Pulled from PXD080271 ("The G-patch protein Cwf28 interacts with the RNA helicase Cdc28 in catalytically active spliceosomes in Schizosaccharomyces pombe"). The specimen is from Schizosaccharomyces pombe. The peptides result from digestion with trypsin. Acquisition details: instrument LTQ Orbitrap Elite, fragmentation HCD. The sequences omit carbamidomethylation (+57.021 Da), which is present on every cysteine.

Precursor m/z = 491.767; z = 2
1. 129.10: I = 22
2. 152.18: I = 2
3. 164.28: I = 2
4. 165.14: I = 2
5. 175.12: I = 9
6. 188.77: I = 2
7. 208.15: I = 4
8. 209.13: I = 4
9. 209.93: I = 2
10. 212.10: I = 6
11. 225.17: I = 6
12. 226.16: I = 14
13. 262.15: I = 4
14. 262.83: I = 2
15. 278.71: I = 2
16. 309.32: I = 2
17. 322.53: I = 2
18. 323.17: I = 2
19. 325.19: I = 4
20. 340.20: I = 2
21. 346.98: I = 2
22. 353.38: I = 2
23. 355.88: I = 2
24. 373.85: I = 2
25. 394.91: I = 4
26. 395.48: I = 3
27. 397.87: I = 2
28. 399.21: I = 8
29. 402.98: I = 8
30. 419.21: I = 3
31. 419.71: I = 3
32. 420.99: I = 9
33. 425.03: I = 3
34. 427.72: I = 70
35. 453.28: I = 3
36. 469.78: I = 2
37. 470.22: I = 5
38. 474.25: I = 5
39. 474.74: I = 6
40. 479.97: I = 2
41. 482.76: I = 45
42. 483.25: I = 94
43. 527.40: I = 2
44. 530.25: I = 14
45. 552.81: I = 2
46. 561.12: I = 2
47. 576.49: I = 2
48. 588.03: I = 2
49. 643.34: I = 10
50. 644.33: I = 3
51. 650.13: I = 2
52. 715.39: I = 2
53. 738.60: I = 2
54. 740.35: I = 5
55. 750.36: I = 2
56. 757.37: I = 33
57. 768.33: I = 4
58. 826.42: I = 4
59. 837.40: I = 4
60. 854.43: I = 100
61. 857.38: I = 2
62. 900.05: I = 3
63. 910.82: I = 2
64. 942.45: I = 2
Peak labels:
- y1, 175.12
- y2, 262.15
- y3, 399.21
- y4, 530.25
- y5, 643.34
- y6, 757.37
- y7, 854.43
- y7++, 427.72
- b2, 226.16
- b3, 340.20
- b4, 453.28
- y6-NH3, 740.35
- y7-NH3, 837.40
- y7-NH3++, 419.21
- b2-H2O, 208.15
- b2-NH3, 209.13
- b3-NH3, 323.17
- precursor-H2O++, 482.76
- precursor-NH3++, 483.25
- internal PN, 212.10
- internal PNL, 325.19
Suggested sequence: KPNLMHSR
Assignment confidence: 0.99
Other candidates: none found
PTMs: none | Theoretical neutral mass: 981.5178 Da | Neutral mass: 981.519 Da | Stretches of unproven order: none